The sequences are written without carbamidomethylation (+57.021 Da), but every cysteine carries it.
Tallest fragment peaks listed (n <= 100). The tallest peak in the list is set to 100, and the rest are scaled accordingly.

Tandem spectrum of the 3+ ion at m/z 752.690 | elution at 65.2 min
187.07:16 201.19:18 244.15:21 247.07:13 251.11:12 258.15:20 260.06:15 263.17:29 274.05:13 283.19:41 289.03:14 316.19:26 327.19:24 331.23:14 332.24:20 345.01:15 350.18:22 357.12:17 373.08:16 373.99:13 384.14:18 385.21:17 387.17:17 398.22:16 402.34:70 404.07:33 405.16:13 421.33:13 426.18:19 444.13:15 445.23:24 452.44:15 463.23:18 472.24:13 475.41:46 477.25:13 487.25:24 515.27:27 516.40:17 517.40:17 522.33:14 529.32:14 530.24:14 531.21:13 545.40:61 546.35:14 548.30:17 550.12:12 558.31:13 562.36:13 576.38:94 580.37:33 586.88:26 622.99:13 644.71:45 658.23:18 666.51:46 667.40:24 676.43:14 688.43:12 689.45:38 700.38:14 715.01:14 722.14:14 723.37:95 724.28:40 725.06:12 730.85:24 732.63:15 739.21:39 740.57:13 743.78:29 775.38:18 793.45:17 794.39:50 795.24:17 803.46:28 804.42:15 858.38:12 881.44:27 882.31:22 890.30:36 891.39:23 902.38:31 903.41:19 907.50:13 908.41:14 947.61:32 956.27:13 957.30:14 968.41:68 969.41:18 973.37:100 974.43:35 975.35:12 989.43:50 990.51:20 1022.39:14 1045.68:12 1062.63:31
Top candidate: AGDTVSYVICQDGSNLTATQR
Estimated probability: 99%
Other contenders: none
Chemical formula: C92H150N28O36S | Calculated mass: 2255.0488 Da | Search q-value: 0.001 | Source protein: DNA polymerase alpha catalytic subunit (Pola1, P33609) | Protein positions: 1175-1195 | Observed mass: 2255.048 Da | Order not shown by the fragments: A1-D3, T4-V5, S6-V8, I9-Q11, T19-R21
Labelled peaks: y5 = 576.38 | y7++ = 402.34 | y4 = 475.41 | y6 = 689.45 | y8 = 890.30 | y3 = 404.07 | y9 = 947.61 | y10 = 1062.63 | y7 = 803.46 | b4-H2O = 327.19 | y8 M+1 = 891.39 | b3 = 244.15 | b8-H2O or b15-H2O++ = 775.38 | b8 = 793.45 | y13++ = 732.63 | b5 = 444.13 | y7 M+1 = 804.42 | y3 M+1 = 405.16

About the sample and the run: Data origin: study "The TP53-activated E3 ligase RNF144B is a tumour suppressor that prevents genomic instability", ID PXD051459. organism=Mus musculus. The study asks which proteins the TP53 target E3 ubiquitin ligase RNF144B controls during suppression of transformation. Oncogene-expressing (E1A and HRas G12V) mouse embryonic fibroblasts carrying a control shRNA against Renilla luciferase or an shRNA against Rnf144b were compared by label-free steady-state proteomics in three biological replicates each. enzyme=trypsin. Mass spectrometer: Orbitrap Eclipse. Fragmentation method: HCD. MS2 resolution: low (0.5 m/z tolerance).